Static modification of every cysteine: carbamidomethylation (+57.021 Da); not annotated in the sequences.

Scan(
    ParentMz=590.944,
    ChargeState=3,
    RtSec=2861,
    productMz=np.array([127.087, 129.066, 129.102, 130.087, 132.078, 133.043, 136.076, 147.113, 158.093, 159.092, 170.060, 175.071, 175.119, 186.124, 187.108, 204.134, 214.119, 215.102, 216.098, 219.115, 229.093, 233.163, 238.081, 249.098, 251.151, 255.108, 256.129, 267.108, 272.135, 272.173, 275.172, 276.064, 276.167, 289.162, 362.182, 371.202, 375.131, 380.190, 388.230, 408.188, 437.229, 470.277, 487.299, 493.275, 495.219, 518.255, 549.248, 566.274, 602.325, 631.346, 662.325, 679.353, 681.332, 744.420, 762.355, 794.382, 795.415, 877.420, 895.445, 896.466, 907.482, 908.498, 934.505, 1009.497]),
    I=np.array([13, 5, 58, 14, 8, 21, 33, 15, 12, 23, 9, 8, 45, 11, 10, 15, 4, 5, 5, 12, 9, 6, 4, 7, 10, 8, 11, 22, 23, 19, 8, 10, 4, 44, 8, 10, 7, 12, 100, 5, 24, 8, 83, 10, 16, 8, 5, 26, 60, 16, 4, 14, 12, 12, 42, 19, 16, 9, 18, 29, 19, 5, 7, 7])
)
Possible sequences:
1. WLHEIDTNCDVVNR | high
Chemical formula: C75H115N23O25S
Theoretical neutral mass: 1769.8155 Da
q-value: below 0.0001
Source protein: Ras-related protein Rab-35 (DPMN_013701, A0A9D4N7V3)
Protein's organism: Dreissena polymorpha
Precursor neutral mass: 1769.810 Da
Peak assignments: {"133.04": "immonium C(cam)", "158.09": "y1-NH3", "159.09": "immonium W", "175.12": "y1", "186.12": "int. VN-CO", "187.11": "int. DV-CO", "214.12": "int. VN", "215.10": "int. DV", "216.10": "int. TN", "219.12": "b3(2+)", "249.10": "int. HE-H2O", "251.15": "int. LH", "267.11": "int. HE", "272.14": "y2-NH3", "272.17": "a2", "276.06": "int. CD", "289.16": "y2", "362.18": "int. LHE-H2O", "371.20": "y3-NH3", "375.13": "int. CDV", "380.19": "int. LHE", "388.23": "y3", "437.23": "b3", "470.28": "y4-NH3", "487.30": "y4", "493.28": "int. LHEI", "495.22": "int. HEID", "566.27": "b4", "602.33": "y5", "679.35": "b5", "762.36": "y6", "794.38": "b6", "877.42": "b7-H2O"}

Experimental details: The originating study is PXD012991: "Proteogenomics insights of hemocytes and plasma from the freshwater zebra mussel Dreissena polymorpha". The sample comes from Dreissena polymorpha. Cleavage enzyme: trypsin. MS instrument: Q Exactive.